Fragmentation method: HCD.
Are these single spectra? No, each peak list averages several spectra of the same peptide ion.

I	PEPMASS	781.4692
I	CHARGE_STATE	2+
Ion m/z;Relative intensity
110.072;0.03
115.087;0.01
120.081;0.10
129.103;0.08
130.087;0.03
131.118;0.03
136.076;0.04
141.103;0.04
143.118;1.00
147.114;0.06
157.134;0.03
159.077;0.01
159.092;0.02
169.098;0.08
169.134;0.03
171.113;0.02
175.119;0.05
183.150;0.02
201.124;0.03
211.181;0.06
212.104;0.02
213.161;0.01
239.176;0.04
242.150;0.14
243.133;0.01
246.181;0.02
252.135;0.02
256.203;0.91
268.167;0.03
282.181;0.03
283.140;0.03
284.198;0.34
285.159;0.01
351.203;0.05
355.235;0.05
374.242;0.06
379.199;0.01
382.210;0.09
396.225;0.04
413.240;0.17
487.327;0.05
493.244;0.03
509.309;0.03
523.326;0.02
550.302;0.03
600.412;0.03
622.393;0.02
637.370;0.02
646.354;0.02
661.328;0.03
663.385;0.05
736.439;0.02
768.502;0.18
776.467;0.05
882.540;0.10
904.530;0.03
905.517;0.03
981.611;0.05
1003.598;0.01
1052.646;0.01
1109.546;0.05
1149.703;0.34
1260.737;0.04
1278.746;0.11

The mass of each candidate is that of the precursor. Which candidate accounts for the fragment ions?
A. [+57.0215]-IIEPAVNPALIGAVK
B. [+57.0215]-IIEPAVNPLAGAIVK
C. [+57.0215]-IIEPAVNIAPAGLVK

[+57.0215]-IIEPAVNPALIGAVK, labeled A.

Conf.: secure, 99%
Interpreted peaks:
143.118	a1
256.203	a2
1149.703	y12
284.198	b2
768.502	y8
413.240	b3
242.150	internal IGA
1278.746	y13
882.540	y9
382.210	internal PAVN
169.098	internal PA
129.103	y1-H2O
147.114	y1
374.242	y4
981.611	y10
355.235	internal ALIG
487.327	y5
396.225	internal NPAL
141.103	internal PA-CO
1260.737	y13-H2O
268.167	internal PAV
600.412	y6
130.087	y1-NH3
550.302	internal PAVNPA
282.181	internal PAL
283.140	internal NPA
171.113	b1
212.104	internal NP
246.181	y2
523.326	internal PALIGA
243.133	internal IE
285.159	internal AVN
1052.646	y11